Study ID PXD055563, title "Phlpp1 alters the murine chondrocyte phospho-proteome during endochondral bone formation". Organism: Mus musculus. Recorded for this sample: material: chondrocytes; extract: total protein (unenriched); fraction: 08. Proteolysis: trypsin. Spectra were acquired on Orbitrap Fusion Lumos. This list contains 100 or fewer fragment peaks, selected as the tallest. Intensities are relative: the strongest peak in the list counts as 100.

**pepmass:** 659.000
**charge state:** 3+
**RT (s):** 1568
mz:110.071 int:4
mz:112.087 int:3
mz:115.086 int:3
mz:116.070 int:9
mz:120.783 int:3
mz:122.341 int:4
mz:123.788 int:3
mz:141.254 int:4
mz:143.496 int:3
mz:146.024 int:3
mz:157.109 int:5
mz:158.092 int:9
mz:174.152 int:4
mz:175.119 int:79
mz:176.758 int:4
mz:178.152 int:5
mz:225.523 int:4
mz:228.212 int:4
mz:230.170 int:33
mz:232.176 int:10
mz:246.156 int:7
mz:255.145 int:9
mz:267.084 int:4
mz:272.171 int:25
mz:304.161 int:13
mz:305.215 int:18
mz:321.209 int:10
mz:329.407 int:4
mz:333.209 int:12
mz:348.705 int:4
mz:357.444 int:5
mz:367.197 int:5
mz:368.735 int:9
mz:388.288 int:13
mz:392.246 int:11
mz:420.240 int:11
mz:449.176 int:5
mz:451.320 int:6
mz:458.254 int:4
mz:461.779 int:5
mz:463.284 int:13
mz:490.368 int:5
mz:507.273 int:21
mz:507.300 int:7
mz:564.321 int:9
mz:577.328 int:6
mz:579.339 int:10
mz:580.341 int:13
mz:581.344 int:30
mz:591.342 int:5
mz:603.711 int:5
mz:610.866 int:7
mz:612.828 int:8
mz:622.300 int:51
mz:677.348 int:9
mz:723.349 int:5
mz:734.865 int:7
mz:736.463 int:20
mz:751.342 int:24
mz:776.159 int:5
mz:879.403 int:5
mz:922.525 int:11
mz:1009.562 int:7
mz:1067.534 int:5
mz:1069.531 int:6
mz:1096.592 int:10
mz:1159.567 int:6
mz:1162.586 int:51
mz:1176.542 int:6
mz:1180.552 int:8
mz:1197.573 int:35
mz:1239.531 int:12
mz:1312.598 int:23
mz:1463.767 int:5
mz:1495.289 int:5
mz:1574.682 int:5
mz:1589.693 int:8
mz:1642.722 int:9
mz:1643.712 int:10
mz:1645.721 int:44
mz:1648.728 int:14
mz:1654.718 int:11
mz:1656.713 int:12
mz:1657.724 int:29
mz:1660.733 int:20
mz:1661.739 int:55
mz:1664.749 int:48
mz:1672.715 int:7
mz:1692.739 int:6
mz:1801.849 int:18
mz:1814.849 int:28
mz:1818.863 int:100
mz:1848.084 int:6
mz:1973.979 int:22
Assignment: [+304.2071]-SDDEQSSADK[+304.2071]ER
Conf.: 0.99
Elemental formula: C67[13C]14H133N19[15N]4O33 | Theoretical neutral mass: 1973.9787 Da | Share of listed intensity explained: 26% | Bond coverage: 10 of 11 | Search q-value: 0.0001 | Species: Mus musculus | Order taken from the database: A8-D9
Labelled peaks: Imm-R-NH3 112.087, y1-H2O 157.109, y1-NH3 158.092, y1 175.119, y2 304.161, tag ion 305.215, y3^2 368.735, b1 392.246, b2 507.273, y8^2 612.828, b3 622.300, y9^2 677.348, a4 723.349, y10^2 734.865, y3 736.463, b4 751.342, b5 879.403, y5 922.525, y6 1009.562, y7 1096.592, b9 1239.531